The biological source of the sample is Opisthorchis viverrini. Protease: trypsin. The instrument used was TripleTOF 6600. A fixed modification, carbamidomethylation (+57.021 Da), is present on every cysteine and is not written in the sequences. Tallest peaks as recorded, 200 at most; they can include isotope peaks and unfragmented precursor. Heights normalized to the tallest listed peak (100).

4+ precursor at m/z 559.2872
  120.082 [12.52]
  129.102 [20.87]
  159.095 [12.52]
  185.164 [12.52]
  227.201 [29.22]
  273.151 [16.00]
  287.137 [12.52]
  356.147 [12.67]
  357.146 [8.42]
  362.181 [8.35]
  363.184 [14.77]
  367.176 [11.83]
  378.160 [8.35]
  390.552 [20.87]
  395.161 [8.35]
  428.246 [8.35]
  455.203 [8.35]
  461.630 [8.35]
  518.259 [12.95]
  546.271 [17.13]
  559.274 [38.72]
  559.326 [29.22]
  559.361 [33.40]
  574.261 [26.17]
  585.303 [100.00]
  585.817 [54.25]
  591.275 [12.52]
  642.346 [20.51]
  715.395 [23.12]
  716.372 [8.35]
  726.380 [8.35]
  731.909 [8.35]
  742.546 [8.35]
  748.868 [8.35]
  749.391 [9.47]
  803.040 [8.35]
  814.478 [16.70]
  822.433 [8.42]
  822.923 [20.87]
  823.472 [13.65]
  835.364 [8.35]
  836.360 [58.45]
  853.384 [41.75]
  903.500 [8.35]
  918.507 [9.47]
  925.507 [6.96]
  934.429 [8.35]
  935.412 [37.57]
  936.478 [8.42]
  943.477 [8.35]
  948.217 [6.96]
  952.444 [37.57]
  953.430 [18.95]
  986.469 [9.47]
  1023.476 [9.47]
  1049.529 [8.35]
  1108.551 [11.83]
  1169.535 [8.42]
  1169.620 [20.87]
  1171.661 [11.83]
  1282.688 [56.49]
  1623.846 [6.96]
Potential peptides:
* QEHPVFDVLPEEVKPDEVK (good)
PTMs: none
Elemental formula: C101H156N24O33
Calculated mass: 2233.1267 Da
Intensity explained: 48%
Bond coverage: 7 of 18
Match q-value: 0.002
Protein match: Prominin (T265_09955, A0A074ZEY6)
Peaks accounted for: 585.303 y10++; 836.360 b7-NH3; 1282.688 y11; 853.384 b7; 935.412 b8-NH3; 952.444 b8; 574.261 b5-NH3; 715.395 y6; 129.102 y1-H2O; 1169.620 y10; 814.478 y7; 356.147 int PEE; 120.082 immonium F; 287.137 b5-H2O++; 367.176 a3; 986.469 b17-NH3++; 822.433 y14++; 395.161 b3; 835.364 b7-H2O; 934.429 b8-H2O; 925.507 y8-H2O